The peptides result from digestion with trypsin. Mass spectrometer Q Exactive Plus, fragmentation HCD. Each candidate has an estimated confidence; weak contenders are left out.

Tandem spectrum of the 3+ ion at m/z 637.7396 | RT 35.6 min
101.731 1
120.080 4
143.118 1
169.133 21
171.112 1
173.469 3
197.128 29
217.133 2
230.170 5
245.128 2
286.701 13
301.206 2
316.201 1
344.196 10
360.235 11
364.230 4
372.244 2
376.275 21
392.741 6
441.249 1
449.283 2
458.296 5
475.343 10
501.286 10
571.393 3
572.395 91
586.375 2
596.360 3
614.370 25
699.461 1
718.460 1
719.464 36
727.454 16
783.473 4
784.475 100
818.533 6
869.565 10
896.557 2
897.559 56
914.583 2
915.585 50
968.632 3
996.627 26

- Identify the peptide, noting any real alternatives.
  [TMT6plex]-AAELLGLVPVFPVK[TMT6plex], firm, 99%

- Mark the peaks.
  immonium F 120.080 | internal-LG-CO 143.118 | internal-VP-CO 169.133 | internal-LG 171.112 | internal-VP 197.128 | internal-FP-CO 217.133 | intact tag 230.170 | internal-FP 245.128 | y3(2+) 286.701 | b1 301.206 | internal-PVF 344.196 | y4(2+) 360.235 | b2 372.244 | y1 376.275 | internal-PVFP 441.249 | y6(2+) 458.296 | y2 475.343 | b3 501.286 | y3 572.395 | a4 586.375 | b4-H2O 596.360 | b4 614.370 | a5 699.461 | y4 719.464 | b5 727.454 | b6 784.475 | y5 818.533 | a7 869.565 | b7 897.559 | y6 915.585 | a8 968.632 | b8 996.627

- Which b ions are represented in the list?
  b1, b2, b3, b4, b5, b6, b7 and b8.